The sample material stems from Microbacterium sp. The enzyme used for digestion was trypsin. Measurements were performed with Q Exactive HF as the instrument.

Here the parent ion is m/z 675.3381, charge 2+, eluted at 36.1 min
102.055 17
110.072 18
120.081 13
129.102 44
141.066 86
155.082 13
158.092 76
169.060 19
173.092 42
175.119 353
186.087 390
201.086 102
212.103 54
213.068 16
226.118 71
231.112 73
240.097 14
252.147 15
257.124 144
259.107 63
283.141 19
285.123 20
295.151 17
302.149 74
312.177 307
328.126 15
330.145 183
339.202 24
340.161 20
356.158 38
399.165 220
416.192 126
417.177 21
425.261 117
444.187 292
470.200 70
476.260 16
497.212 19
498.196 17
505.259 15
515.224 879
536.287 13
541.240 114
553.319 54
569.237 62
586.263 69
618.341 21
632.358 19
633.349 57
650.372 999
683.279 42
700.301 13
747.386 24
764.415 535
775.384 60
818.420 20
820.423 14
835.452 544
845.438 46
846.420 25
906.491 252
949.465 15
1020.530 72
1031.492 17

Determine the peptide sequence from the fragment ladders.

For precursor m/z 675.3381 and charge 2+: neutral mass 1348.662 Da.

For the y series, read from the C-terminus and start from water plus a proton (19.018):
y1 175.119: +156.101 = R
y2 312.177: +137.058 = H
y3 425.261: +113.084 = L/I
y4 553.319: +128.058 = Q
y5 650.372: +97.053 = P
y6 764.415: +114.043 = N
y7 835.452: +71.037 = A
y8 906.491: +71.039 = A
y9 1020.530: +114.039 = N
Taking the last y ion from MH+ leaves 329.14 = a gap (residues unknown)

The b series goes from the N-terminus, and its starting value is a proton (1.007):
b2 259.107: +258.100 = a mass that would fit E + E
b3 330.145: +71.038 = A
b4 444.187: +114.042 = N
b5 515.224: +71.037 = A
b6 586.263: +71.039 = A
b7 700.301: +114.038 = N

These steps get as far as [gap 258.100]ANAANPQLHR, leaving the gaps open. L stands for leucine or isoleucine, which have the same mass.

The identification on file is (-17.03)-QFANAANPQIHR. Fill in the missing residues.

258.100: (-17.03)-QF, 258.100 by calculation
The peptide's calculated mass is 1348.664 Da.

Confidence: 0.99
Peak assignments: 110.072 is Imm-H; 120.081 is Imm-F; 158.092 is y1-NH3; 175.119 is y1; 186.087 is internal AN; 212.103 is internal NP; 226.118 is internal PQ; 231.112 is a2; 257.124 is internal ANA; 259.107 is b2; 283.141 is internal ANP; 295.151 is y2-NH3; 302.149 is a3; 312.177 is y2; 330.145 is b3; 339.202 is internal PQI; 340.161 is internal NPQ; 416.192 is a4; 425.261 is y3; 444.187 is b4; 476.260 is internal PQIH; 497.212 is b5-H2O; 498.196 is b5-NH3; 515.224 is b5; 553.319 is y4; 569.237 is b6-NH3; 586.263 is b6; 633.349 is y5-NH3; 650.372 is y5; 683.279 is b7-NH3; 700.301 is b7; 747.386 is y6-NH3; 764.415 is y6; 818.420 is y7-NH3; 835.452 is y7; 906.491 is y8; 1020.530 is y9